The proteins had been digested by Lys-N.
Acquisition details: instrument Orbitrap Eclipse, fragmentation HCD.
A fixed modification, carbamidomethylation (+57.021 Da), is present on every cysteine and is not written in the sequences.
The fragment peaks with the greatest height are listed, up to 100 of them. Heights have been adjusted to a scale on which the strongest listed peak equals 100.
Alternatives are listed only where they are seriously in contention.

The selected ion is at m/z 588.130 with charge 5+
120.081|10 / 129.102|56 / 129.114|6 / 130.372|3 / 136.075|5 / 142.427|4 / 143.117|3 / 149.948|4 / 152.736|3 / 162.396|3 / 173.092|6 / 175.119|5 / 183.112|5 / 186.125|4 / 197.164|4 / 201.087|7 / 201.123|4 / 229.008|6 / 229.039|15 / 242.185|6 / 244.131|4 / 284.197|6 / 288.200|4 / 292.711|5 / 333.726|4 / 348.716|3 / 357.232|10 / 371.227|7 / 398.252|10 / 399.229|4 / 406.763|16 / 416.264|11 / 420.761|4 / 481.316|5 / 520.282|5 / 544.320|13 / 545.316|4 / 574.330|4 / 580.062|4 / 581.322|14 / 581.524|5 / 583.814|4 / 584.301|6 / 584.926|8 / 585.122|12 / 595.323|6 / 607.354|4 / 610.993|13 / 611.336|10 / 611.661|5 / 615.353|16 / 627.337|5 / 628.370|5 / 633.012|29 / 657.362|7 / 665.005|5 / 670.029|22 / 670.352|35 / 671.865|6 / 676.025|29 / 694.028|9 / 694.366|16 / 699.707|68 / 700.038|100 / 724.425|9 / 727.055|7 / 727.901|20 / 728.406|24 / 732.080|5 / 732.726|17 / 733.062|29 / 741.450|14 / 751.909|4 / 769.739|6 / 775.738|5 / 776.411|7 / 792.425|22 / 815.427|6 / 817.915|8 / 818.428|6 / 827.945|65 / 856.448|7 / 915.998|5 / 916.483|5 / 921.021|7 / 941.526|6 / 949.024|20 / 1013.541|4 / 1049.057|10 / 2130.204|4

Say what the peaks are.
R immonium (129.114), y(1) (175.119), b(2) (242.185), y(2) (288.200), b(6)^2 (371.227), y(3)-H2O (398.252), y(3)-NH3 (399.229), y(3) (416.264), b(7)^2 (420.761), b(4)-H2O (481.316), y(9)-NH3^2 (520.282), y(4) (544.320), y(5) (615.353), y(17)^3 (633.012), y(18)^3 (676.025), y(19)^3 (699.707), y(19)^3 isotope (700.038), b(6)-NH3 (724.425), y(12)^2 (727.901), y(12)^2 isotope (728.406), y(20)^3 (732.726), y(20)^3 isotope (733.062), b(6) (741.450), y(21)^3 (775.738), y(13)^2 (792.425), y(7) (815.427), y(14)^2 (827.945), y(23)^3 (856.448), y(17)^2 (949.024), y(18)^2 (1013.541), y(19)^2 (1049.057)

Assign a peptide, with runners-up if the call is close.
KLKELEVAEGGKAELERLQAEAQQLR 99%

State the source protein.
Hsp90 co-chaperone Cdc37 (CDC37, Q16543), residues 67 to 92.

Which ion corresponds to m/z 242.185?
The peak at m/z 242.185 is the ion b(2), which here means the first 2 residues (KL), charge 1+.

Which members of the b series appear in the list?
b2, b6 and b7.